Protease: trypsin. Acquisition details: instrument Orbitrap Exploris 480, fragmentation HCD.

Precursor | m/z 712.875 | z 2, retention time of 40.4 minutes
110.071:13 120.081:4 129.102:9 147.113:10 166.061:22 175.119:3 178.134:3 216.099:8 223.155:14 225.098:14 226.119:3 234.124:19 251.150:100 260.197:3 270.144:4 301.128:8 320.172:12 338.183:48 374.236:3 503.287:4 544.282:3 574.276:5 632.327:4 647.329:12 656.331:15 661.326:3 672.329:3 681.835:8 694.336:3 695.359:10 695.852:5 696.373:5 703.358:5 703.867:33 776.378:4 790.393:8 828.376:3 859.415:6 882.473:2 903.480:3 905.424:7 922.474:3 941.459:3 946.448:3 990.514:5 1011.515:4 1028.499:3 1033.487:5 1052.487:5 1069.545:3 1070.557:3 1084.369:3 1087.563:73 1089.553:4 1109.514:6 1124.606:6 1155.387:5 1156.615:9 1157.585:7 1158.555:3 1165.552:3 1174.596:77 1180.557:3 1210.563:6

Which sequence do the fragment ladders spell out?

The precursor's neutral mass is 1423.735 Da, given m/z 712.875 and charge 2+.

Here is the y series, read from the C-terminus and starting from water plus a proton (19.018):
y1 147.113: +128.095 = K
y2 260.197: +113.084 = L/I
y3 374.236: +114.039 = N
y4 503.287: +129.051 = E
y5 632.327: +129.040 = E
y6 703.358: +71.031 = A
y7 790.393: +87.035 = S
y8 903.480: +113.087 = L/I
y9 990.514: +87.034 = S
y10 1087.563: +97.049 = P
y11 1174.596: +87.033 = S
The last y ion falls 250.15 short of MH+, which corresponds to a gap that could be H + L/I

Stepping through the b ions from the N-terminus, beginning from a proton (1.007):
b2 251.150: +250.143 = a gap that could be H + L/I
b3 338.183: +87.033 = S
b? 922.474: +584.291 = an unread stretch
b? 1165.552: +243.078 = a gap that could be D + Q, or E + N
MH+ less water exceeds the last b ion by 241.18, corresponding to a gap that could be K + L/I

Reading, N- to C-terminus: [250.143 Da]SPSLSAEENLK (unresolved stretches are given as masses). Any L could be I.

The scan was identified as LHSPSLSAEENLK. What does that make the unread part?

LH accounts for the 250.143 gap (calc. 250.143).
The peptide's calculated mass is 1423.731 Da.

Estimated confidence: 0.99
Interpreted peaks: 110.07 (imm(H)); 129.10 (y1-H2O); 147.11 (y1); 223.16 (a2); 225.10 (int HS); 251.15 (b2); 260.20 (y2); 320.17 (b3-H2O); 338.18 (b3); 374.24 (y3); 503.29 (y4); 544.28 (y10 2+); 574.28 (b11-H2O 2+); 632.33 (y5); 647.33 (y12-H2O 2+); 656.33 (y12 2+); 703.36 (y6); 703.87 (precursor-H2O 2+); 790.39 (y7); 903.48 (y8); 922.47 (b9); 990.51 (y9); 1033.49 (b10-H2O); 1069.55 (y10-H2O); 1070.56 (y10-H2O M+1); 1087.56 (y10); 1165.55 (b11); 1174.60 (y11)